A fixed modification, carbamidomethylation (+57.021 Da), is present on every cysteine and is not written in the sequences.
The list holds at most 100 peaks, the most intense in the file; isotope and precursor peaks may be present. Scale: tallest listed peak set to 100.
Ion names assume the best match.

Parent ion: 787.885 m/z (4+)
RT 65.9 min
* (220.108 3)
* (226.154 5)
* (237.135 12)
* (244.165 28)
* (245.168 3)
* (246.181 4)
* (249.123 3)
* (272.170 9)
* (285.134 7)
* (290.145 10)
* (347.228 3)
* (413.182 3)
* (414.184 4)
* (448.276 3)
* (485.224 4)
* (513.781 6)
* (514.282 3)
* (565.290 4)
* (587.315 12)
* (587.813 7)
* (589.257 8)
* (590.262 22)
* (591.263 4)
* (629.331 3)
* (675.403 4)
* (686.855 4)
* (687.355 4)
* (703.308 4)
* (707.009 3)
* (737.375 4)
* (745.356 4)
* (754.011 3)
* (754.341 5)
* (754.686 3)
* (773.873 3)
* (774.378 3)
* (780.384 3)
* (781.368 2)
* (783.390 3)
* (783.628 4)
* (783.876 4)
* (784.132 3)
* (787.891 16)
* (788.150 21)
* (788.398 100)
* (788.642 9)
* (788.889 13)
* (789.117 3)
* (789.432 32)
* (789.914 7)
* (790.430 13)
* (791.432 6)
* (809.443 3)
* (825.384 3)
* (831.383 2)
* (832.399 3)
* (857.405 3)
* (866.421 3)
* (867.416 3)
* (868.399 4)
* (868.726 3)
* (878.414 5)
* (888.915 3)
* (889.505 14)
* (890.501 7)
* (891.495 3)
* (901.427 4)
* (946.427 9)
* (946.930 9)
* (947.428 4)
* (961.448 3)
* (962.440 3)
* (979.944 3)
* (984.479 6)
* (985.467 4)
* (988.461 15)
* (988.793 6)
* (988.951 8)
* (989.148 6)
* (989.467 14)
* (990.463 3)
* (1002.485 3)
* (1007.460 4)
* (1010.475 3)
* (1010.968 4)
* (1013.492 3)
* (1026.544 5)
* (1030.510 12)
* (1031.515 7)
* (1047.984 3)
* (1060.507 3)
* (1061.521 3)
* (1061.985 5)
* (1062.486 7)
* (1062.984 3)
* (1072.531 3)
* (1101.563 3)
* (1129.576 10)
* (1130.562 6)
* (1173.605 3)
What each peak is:
246.181 y2
347.228 y3
448.276 y4
675.403 y6
889.505 y8
1026.544 y9
513.781 y9++
587.315 y10++
773.873 y13++
888.915 y15++
946.427 y16++
1010.475 y17++
707.009 y18+++
1030.510 b8
1129.576 b9
565.290 b9++
629.331 b10++
686.855 b11++
737.375 b12++
866.421 b14++
988.461 b16++
1061.985 b17++
754.011 b18+++
825.384 b20+++
1013.492 b8-NH3
857.405 b14-H2O++
783.390 p-H2O++++
783.628 p-NH3++++
514.282 y9++ iso1
587.813 y10++ iso1
687.355 b11++ iso1
754.341 b18+++ iso1
774.378 y13++ iso1
783.876 p-NH3++++ iso1
784.132 p-NH3++++ iso2
890.501 y8 iso1
946.930 y16++ iso1
947.428 y16++ iso2
1010.968 y17++ iso1
1031.515 b8 iso1
1062.486 b17++ iso1
1062.984 b17++ iso2
Proposed sequence: GKWERPFEVKDTEEEDFHVDQVTTVK 99%
Modified residues: none | Molecular formula: C140H210N36O47 | Matched intensity: 31% | Bonds covered: 14 of 25 | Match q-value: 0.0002 | Order not shown by the fragments: G1-E8, E15-D16, V19-D20, Q21-V22, V25-K26

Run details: Sample from Homo sapiens. Sample details: material: wound fluid; clinical group: fingertip amputation wound; treatment: silicone finger cap. Protease used: trypsin. Acquisition instrument: Q Exactive HF.